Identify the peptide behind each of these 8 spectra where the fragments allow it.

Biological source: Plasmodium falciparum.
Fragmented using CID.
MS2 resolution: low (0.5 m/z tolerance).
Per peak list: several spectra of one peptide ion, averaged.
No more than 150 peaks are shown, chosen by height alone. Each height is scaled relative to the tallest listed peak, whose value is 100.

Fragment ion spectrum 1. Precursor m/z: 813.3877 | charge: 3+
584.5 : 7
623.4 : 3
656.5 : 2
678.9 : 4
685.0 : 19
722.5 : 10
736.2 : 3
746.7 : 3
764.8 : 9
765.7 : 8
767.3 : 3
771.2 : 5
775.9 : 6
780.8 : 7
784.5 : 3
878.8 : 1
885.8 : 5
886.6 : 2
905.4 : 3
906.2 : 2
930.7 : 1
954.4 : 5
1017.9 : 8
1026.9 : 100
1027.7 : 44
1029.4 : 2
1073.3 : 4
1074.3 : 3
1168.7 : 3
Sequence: GTDIPFEMKDHPSFEYHIFK [60%]
Assigned peaks: y9++ at 584.5, b12++ or y16+++ at 685.0, y17+++ at 722.5, b19+++ at 764.8, y16++ at 1026.9

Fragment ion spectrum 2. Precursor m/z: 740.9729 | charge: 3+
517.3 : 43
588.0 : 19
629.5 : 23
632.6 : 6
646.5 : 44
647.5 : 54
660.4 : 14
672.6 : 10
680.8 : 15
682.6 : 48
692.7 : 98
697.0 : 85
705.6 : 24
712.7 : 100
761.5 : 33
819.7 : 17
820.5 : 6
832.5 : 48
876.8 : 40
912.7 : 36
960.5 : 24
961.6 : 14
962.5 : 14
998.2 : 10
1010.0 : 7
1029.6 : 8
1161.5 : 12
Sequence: KDNKS[Phospho]DYENSEANEDNIR [65%]; or KDNKSDYENS[Phospho]EANEDNIR [20%]; or KDNKSDY[Phospho]ENSEANEDNIR [5%]
Localization is not certain.
Assigned peaks for the leading candidate: y4 at 517.3, b9++ at 588.0, b12-H3PO4++ at 682.6, y14-H3PO4++ at 819.7, y8 at 960.5, y8 isotope at 961.6, y17-H3PO4++ at 998.2, y9-H2O at 1029.6, y10 at 1161.5

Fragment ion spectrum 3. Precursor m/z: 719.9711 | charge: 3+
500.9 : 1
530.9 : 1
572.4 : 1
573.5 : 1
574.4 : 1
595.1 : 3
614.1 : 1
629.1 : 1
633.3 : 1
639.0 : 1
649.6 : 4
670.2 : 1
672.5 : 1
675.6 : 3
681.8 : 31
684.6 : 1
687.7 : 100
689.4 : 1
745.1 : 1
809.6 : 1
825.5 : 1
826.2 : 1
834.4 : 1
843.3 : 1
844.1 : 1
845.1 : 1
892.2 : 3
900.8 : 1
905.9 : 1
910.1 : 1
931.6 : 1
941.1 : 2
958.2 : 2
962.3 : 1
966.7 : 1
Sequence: YNS[Phospho]TEEKKS[Phospho]DDETVKPK [50%]; or YNST[Phospho]EEKKS[Phospho]DDETVKPK [20%]; or YNS[Phospho]T[Phospho]EEKKSDDETVKPK [5%]
Localization is not certain.
Assigned peaks for the leading candidate: y15-H3PO4+++ at 595.1, b5 at 675.6, parent-H3PO4+++ at 687.7, y15-H3PO4++ at 892.2

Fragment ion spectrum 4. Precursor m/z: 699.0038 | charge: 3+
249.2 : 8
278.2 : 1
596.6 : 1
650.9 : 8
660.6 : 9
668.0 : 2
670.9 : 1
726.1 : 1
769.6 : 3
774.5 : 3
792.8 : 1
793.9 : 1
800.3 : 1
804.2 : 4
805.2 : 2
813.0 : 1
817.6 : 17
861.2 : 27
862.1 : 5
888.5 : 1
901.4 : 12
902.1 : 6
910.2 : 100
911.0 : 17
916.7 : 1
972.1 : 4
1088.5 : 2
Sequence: YINASNLEHVNS[Phospho]NGINKK [70%]; or YINAS[Phospho]NLEHVNSNGINKK [20%]
Localization is not certain.
Assigned peaks for the leading candidate: a2 at 249.2, y11++ at 660.6, y15-H3PO4++ at 804.2, y14++ at 817.6, y16-H3PO4++ at 861.2, y16-H2O++ or y16-NH3++ at 901.4, b16-H2O++ at 902.1, y16++ at 910.2

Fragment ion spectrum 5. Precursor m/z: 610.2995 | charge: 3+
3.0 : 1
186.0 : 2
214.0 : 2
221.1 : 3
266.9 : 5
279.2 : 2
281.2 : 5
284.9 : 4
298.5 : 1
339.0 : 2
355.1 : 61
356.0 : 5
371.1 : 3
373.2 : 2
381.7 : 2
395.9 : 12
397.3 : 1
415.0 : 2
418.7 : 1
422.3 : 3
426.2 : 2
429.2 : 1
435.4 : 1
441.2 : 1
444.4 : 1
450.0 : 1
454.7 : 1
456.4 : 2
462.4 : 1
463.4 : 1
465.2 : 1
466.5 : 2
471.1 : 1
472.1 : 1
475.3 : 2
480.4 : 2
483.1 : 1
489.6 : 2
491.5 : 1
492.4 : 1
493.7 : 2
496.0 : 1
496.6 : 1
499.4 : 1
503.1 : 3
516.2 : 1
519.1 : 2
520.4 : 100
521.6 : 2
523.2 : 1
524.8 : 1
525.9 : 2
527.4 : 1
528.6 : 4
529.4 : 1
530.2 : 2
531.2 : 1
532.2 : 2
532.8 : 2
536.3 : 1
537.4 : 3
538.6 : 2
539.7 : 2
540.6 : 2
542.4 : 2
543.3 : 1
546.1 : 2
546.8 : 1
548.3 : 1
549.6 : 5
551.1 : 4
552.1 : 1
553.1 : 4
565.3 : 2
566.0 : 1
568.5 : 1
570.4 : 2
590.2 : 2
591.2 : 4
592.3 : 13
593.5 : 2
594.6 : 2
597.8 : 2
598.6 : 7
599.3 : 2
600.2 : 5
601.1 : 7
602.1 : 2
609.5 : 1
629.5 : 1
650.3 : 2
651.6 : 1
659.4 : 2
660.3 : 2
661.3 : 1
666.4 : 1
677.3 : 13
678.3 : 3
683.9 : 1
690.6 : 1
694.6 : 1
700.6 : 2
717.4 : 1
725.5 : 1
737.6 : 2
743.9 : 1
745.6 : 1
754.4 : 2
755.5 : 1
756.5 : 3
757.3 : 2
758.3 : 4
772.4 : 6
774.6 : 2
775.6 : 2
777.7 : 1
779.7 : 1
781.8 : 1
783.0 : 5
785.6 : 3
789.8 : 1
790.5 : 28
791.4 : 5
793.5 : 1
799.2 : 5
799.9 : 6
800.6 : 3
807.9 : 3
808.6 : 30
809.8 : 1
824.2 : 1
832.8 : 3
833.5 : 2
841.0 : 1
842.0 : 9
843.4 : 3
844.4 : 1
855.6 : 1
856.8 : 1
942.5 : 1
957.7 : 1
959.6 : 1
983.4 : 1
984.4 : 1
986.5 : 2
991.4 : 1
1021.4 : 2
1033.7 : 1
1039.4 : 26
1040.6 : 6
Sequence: NVTSQFIPVSS[Phospho]NNTLK [65%]; or NVTSQFIPVSSNNT[Phospho]LK [20%]; or NVTSQFIPVS[Phospho]SNNTLK [10%]
Localization is not certain.
Assigned peaks for the leading candidate: b2 at 214.0, b7++ at 395.9, y9++ at 520.4, b5 at 530.2, b10++ at 537.4, y11++ at 650.3, b6 at 677.3, b6 isotope at 678.3, y6 at 756.5, b7-H2O at 772.4, b14++ at 785.6, b7 at 790.5, b7 isotope at 791.4, y14++ at 808.6, b15++ at 842.0, y7 at 843.4, b9 at 986.5, y9 at 1039.4, y9 isotope at 1040.6

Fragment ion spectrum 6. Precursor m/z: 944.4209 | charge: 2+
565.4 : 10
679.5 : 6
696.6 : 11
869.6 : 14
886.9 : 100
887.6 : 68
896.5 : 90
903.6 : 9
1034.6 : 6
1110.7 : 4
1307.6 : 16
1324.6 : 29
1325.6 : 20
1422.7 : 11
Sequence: TLS[Phospho]DENNLQNNVPHGR [55%]; or T[Phospho]LSDENNLQNNVPHGR [35%]
Localization is not certain.
Assigned peaks for the leading candidate: y5 at 565.4, y6 at 679.5, y12++ at 696.6, b8-H3PO4 at 869.6, y8-H2O at 903.6, y9 at 1034.6, b12-H3PO4 at 1324.6, b12-H3PO4 isotope at 1325.6, b12 at 1422.7

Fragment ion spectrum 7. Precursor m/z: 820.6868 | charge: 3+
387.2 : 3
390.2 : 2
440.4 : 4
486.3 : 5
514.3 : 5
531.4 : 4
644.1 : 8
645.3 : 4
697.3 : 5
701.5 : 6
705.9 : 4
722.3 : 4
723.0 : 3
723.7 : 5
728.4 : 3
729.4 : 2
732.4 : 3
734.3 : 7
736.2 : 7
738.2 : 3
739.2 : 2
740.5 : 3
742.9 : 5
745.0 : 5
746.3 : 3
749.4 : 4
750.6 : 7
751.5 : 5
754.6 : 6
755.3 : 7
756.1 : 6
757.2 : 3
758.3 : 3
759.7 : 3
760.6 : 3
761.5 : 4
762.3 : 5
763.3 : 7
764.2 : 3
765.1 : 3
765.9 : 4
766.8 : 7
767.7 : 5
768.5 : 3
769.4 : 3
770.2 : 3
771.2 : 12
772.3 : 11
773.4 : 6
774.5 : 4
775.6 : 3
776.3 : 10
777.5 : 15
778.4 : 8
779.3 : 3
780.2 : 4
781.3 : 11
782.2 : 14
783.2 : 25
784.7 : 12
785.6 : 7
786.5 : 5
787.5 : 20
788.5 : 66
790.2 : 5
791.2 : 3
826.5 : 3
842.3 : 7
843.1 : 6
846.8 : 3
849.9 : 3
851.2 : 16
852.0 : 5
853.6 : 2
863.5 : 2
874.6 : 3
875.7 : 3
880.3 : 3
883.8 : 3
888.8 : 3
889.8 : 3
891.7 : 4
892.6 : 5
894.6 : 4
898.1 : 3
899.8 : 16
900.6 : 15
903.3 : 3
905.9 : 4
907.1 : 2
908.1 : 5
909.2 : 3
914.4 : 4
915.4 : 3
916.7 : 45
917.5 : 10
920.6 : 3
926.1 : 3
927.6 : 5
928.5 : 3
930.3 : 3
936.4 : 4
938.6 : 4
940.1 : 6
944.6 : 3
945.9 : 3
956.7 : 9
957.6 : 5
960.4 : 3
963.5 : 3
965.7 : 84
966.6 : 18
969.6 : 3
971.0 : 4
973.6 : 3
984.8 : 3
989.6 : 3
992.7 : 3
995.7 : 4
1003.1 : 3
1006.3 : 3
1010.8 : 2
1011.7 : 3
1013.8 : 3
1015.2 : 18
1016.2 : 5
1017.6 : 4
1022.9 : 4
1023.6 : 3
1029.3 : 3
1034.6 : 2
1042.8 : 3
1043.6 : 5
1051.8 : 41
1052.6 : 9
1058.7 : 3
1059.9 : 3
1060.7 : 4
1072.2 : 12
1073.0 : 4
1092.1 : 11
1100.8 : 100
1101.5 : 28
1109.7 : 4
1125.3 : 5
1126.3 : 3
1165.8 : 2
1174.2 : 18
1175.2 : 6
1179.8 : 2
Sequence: IFGNVMDDS[Phospho]DNNMTEKEPVPK [90%]; or IFGNVMDDSDNNMT[Phospho]EKEPVPK [5%]
Localization is not certain.
Assigned peaks for the leading candidate: y4 at 440.4, b5 at 531.4, b7 at 777.5, b7 isotope at 778.4, y20+++ at 783.2, y13++ at 784.7, parent-H3PO4+++ at 788.5, y7 at 826.5, y15-H3PO4++ at 851.2, y15++ at 899.8, y16-H3PO4++ at 916.7, y8 at 927.6, y8 isotope at 928.5, y16++ at 965.7, y17++ at 1015.2, y19-H3PO4++ at 1051.8, y18++ at 1072.2, y19++ at 1100.8, y20++ or b10 at 1174.2

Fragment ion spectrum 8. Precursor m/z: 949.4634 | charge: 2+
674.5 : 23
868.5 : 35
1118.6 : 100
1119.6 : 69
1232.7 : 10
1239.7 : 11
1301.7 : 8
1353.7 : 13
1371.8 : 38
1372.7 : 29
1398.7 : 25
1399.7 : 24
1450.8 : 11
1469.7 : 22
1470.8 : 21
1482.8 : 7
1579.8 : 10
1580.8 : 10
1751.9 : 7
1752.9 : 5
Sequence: LSEVAS[Phospho]LWEELLEATK [98%]
Assigned peaks: y6 at 674.5, b8-H3PO4 at 868.5, y9 at 1118.6, y9 isotope at 1119.6, b11-H3PO4 at 1239.7, y12-H3PO4 at 1371.8, y12-H3PO4 isotope at 1372.7, y11 at 1398.7, y11 isotope at 1399.7, b12 at 1450.8, y12 at 1469.7, b13 at 1579.8, b13 isotope at 1580.8, b15 at 1751.9, b15 isotope at 1752.9